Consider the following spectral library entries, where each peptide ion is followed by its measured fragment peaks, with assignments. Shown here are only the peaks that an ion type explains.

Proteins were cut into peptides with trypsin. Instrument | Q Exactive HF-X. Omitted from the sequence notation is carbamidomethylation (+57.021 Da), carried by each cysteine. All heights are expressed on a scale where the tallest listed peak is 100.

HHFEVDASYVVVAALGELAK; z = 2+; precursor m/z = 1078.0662
110.07 31 Imm-H
129.10 7 y1-H2O
130.09 5 y1-NH3
147.11 8 y1
218.15 12 y2
247.13 14 a2
257.14 5 int. HF-CO
275.12 100 b2
285.13 11 int. HF
300.15 7 int. LGE
331.23 14 y3
371.19 5 int. ALGE
404.18 30 b3-H2O
414.17 7 int. HFE
422.19 11 b3
460.28 4 y4
517.30 23 y5
551.24 13 b4
593.27 20 b10 2+
630.38 15 y6
642.80 24 b11 2+
650.30 13 b5
692.33 21 b12 2+
701.42 17 y7
727.85 26 b13 2+
763.37 13 b14 2+
765.33 13 b6
772.45 20 y8
836.36 9 b7
871.52 14 y9
923.40 5 b8
970.59 11 y10
1009.53 17 y19 2+
1068.45 6 b9-H2O
1069.05 8 precursor-H2O 2+
1086.45 8 b9
1185.53 17 b10
1232.72 6 y12
1284.59 13 b11
1319.75 8 y13
1383.66 8 b12
1390.78 9 y14
1454.71 5 b13
1505.81 13 y15
1525.73 5 b14
1733.92 9 y17
1881.00 14 y18
Conf.: very strong

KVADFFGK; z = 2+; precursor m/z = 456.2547
101.11 7 a1
120.08 47 Imm-F
129.10 100 y1-H2O
130.09 14 y1-NH3
147.11 18 y1
186.12 10 y2-H2O
204.13 30 y2
210.16 5 b2-H2O
211.14 10 b2-NH3
286.14 8 int. VAD
334.14 13 int. ADF
351.20 20 y3
414.24 4 b4
498.27 19 y4
613.29 7 y5
684.33 38 y6
783.40 24 y7
Conf.: very strong

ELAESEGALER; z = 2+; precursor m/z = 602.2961
102.05 20 a1
129.07 5 int. GA
157.13 5 int. LA-CO
158.09 5 y1-NH3
173.09 12 int. AE-CO
175.12 33 y1
185.13 7 int. LA
189.09 7 int. ES-CO
199.07 6 int. ES-H2O
201.09 36 int. AE
215.14 100 a2
217.08 6 int. ES
225.12 11 b2-H2O
243.13 32 b2
270.11 6 int. AES-H2O
288.12 4 int. AES
296.16 17 b3-H2O
304.16 11 y2
314.17 9 b3
417.24 14 y3
488.28 7 y4
545.30 57 y5
656.33 6 y6-H2O
674.35 26 y6
743.37 4 y7-H2O
744.35 4 y7-NH3
761.38 95 y7
872.41 13 y8-H2O
890.42 43 y8
943.45 4 y9-H2O
961.46 67 y9
Conf.: very strong